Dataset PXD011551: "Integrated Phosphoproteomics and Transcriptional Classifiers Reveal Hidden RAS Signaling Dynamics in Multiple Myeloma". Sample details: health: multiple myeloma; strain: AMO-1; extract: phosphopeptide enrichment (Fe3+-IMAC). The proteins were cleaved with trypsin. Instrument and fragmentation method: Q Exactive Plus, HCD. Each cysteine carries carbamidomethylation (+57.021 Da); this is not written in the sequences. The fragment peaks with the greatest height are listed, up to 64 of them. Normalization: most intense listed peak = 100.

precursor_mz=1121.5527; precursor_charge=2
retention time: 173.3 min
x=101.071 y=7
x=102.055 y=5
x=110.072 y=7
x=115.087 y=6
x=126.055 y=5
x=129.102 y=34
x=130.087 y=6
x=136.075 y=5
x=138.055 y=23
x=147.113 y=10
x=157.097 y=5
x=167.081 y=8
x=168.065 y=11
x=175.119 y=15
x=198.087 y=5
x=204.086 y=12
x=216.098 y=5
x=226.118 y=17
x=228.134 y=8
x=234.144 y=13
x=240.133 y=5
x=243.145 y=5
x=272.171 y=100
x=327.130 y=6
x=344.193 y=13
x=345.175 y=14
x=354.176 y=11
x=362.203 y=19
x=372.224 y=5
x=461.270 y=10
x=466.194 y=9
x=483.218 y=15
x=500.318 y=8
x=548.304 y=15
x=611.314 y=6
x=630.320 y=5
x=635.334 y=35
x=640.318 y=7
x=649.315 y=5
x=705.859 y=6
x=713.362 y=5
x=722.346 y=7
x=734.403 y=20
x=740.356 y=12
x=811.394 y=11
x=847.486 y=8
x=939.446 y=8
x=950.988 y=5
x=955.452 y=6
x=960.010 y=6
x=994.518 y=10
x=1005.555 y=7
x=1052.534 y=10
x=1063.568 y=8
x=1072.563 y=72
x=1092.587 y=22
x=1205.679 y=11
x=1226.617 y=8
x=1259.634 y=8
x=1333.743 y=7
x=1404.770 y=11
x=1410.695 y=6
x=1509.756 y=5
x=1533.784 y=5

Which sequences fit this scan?
GVS[Phospho]QEKEAQISSAIVSSVQSK 99%

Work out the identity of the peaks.
1072.563: precursor-H3PO4^2 | 635.334: y(6) | 129.102: a(2) | 1092.587: y(11) | 734.403: y(7) | 362.203: y(3) | 226.118: b(3)-H3PO4 | 483.218: b(5)-H3PO4 | 548.304: y(5) | 345.175: y(3)-NH3 | 344.193: y(3)-H2O | 234.144: y(2) | 740.356: b(7)-H3PO4 | 354.176: b(4)-H3PO4 | 811.394: b(8)-H3PO4 | 1205.679: y(12) | 1404.770: y(14) | 1052.534: b(10)-H3PO4 | 461.270: y(4) | 994.518: y(19)-H3PO4^2 | 147.113: y(1) | 939.446: b(9)-H3PO4 | 228.134: internal VQ | 847.486: y(8) | 1005.555: y(10) | 101.071: Q immonium | 611.314: b(6)-H3PO4 | 130.087: y(1)-NH3 | 960.010: y(18)^2 | 705.859: b(14)-H3PO4^2 | 649.315: b(13)-H3PO4^2 | 216.098: internal QS | 102.055: E immonium | 198.087: internal QS-H2O | 157.097: b(2)

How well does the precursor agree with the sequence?
Calculation gives m/z 1121.5518, hence an error of +0.8 ppm.

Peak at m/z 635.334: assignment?
Identity of m/z 635.334: y(6) - the last 6 residues (SSVQSK), charge 1+.

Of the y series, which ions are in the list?
y1, y2, y3, y4, y5, y6, y7, y8, y10, y11, y12, y14 and y18.